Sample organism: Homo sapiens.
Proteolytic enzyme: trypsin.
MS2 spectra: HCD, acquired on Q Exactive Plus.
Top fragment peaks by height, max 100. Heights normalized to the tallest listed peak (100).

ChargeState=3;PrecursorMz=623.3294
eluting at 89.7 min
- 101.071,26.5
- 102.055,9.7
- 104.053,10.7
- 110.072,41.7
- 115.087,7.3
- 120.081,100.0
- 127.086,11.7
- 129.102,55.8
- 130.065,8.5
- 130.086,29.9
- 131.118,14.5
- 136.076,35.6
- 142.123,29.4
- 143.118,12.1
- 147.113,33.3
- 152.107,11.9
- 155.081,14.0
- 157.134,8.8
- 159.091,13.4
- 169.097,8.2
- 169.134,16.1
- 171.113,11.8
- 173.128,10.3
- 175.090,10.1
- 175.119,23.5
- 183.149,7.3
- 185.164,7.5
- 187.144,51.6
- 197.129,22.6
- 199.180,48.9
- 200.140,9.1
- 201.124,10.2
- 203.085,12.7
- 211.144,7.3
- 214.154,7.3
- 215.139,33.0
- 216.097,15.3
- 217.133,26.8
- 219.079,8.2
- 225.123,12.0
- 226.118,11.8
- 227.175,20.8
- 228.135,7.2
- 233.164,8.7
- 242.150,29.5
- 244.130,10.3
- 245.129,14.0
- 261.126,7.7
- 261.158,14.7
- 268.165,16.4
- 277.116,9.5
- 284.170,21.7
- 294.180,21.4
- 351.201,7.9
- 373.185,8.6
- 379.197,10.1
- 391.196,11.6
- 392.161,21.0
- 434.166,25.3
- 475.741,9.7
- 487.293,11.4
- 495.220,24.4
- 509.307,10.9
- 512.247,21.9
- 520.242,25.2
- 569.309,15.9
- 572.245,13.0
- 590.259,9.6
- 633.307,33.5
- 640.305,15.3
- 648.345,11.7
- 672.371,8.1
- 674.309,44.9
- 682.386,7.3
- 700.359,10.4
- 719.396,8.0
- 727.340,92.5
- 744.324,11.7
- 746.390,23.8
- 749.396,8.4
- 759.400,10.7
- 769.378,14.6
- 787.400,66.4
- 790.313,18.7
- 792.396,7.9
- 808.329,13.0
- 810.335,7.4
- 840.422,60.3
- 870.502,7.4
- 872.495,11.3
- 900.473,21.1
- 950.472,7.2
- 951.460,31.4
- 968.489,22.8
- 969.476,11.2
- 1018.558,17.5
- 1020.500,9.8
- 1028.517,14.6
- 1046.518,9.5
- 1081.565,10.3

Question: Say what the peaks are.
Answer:
  147.11 y1 +K
  294.18 y2 +F
  512.25 y3 +W(+31.99)
  640.31 y4 +Q
  727.34 y5 +S
  840.42 y6 +L
  968.49 y7 +Q
  1081.57 y8 +L
  244.13 b2 +DK
  391.20 b3 +F
  520.24 b4 +E
  674.31 b6 +PG
  787.40 b7 +I
  900.47 b8 +L
  129.10 y1-H2O
  130.09 y1-NH3
  495.22 y3-NH3
  950.47 y7-H2O
  951.46 y7-NH3
  475.74 y7-H2O(2+)
  226.12 b2-H2O
  373.19 b3-H2O
  769.38 b7-H2O
  759.40 a7
  268.17 internal-PGI
  434.17 internal-SQW(+31.99)
  509.31 internal-PGILQ
  101.07 Imm-Q
  102.06 Imm-E
  120.08 Imm-F
  159.09 Imm-W

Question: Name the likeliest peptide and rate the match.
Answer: DKFEPGILQLSQW(+31.99)FK, 0.90

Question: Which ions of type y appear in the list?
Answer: y1, y2, y3, y4, y5, y6, y7 and y8.